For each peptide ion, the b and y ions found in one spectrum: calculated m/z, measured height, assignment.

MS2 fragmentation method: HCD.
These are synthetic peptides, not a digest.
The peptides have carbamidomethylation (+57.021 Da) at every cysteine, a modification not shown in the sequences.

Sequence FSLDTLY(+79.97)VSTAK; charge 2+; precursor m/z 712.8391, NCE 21
147.113  6 y1
218.150  8 y2
235.108  41 b2
319.198  11 y3
348.192  9 b3
406.230  19 y4
463.219  61 b4
481.733  10 y8 2+
505.298  23 y5
539.247  3 y9 2+
564.266  23 b5
595.789  98 y10 2+
639.305  24 y11 2+
677.350  23 b6
748.328  97 y6
861.412  63 y7
920.380  11 b7
962.459  91 y8
1019.449  8 b8
1077.486  100 y9
1106.481  5 b9
1190.570  32 y10
1207.528  1 b10
1277.602  9 y11
1278.565  5 b11

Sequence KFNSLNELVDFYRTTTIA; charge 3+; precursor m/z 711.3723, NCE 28
203.139  28 y2
276.171  2 b2
304.187  4 y3
352.690  3 b6 2+
390.214  3 b3
417.211  24 b7 2+
473.753  15 b8 2+
477.246  2 b4
523.287  8 b9 2+
580.801  4 b10 2+
590.330  8 b5
662.383  9 y6
704.373  8 b6
735.867  2 b12 2+
813.917  10 b13 2+
825.446  18 y7
833.415  56 b7
864.441  6 b14 2+
914.965  22 b15 2+
946.499  42 b8
965.489  100 b16 2+
972.515  15 y8
1022.031  15 b17 2+
1045.568  7 b9
1087.542  35 y9
1160.595  11 b10
1186.610  11 y10

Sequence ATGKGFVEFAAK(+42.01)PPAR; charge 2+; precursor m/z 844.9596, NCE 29
175.119  4 y1
343.209  4 y3
358.208  8 b4
415.230  12 b5
440.262  100 y4
562.298  23 b6
610.367  18 y5
661.367  22 b7
681.404  29 y6
730.406  27 y13 2+
752.441  39 y7
758.917  26 y14 2+
790.409  8 b8
809.441  4 y15 2+
899.510  57 y8
937.478  10 b9
1008.515  10 b10
1028.552  97 y9
1079.552  7 b11
1127.621  63 y10
1249.658  28 b12
1274.689  30 y11
1331.711  84 y12